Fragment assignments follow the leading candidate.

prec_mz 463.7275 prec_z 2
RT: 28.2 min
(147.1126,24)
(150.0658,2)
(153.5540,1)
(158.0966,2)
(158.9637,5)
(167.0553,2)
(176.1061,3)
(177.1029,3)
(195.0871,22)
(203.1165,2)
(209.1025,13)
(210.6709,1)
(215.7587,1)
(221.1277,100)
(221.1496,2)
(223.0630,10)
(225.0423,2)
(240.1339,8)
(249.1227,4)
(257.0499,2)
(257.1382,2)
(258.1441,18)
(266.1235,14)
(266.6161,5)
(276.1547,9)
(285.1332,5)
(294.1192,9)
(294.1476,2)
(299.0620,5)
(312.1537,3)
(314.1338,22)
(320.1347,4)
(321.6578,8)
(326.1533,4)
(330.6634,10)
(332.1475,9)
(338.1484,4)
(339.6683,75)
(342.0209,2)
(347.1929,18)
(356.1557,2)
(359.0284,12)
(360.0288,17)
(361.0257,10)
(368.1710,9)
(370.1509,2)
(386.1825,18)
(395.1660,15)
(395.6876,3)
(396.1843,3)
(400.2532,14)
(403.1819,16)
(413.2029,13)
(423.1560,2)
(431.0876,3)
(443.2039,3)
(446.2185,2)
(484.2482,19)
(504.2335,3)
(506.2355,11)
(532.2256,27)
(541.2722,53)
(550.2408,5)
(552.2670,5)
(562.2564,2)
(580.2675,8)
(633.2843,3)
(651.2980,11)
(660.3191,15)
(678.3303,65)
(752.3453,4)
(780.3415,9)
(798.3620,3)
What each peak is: 147.1126 -> y1 +K; 276.1547 -> y2 +E; 347.1929 -> y3 +A; 484.2482 -> y4 +H; 541.2722 -> y5 +G; 678.3303 -> y6 +H; 339.6683 -> y6²⁺; 413.2029 -> y7²⁺ +F; 249.1227 -> b2 +TF; 386.1825 -> b3 +H; 443.2039 -> b4 +G; 580.2675 -> b5 +H; 651.2980 -> b6 +A; 326.1533 -> b6²⁺; 780.3415 -> b7 +E; 258.1441 -> y2-H2O; 660.3191 -> y6-H2O; 330.6634 -> y6-H2O²⁺; 368.1710 -> b3-H2O; 562.2564 -> b5-H2O; 633.2843 -> b6-H2O; 221.1277 -> a2; 552.2670 -> a5; 752.3453 -> a7; 195.0871 -> internal HG; 209.1025 -> internal HA; 257.1382 -> internal FH-CO; 266.1235 -> internal GHA; 285.1332 -> internal FH; 320.1347 -> internal HAE-H2O; 332.1475 -> internal HGH; 338.1484 -> internal HAE; 395.1660 -> internal GHAE; 403.1819 -> internal HGHA
Best candidate: TFHGHAEK (prob. 99%)
Mods: none; Molecular formula: C41H59N13O12; Explained intensity: 73%; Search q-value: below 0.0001; Species: Bdellovibrio bacteriovorus; Neutral mass: 925.440 Da; Order not fixed by the main ion series: none

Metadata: The sample: organism: Bdellovibrio bacteriovorus; material: cells; extract: whole cell extract; method: Q Exactive, HCD, 120 min gradient. Digestion of the proteins employed trypsin. Fragmented by HCD.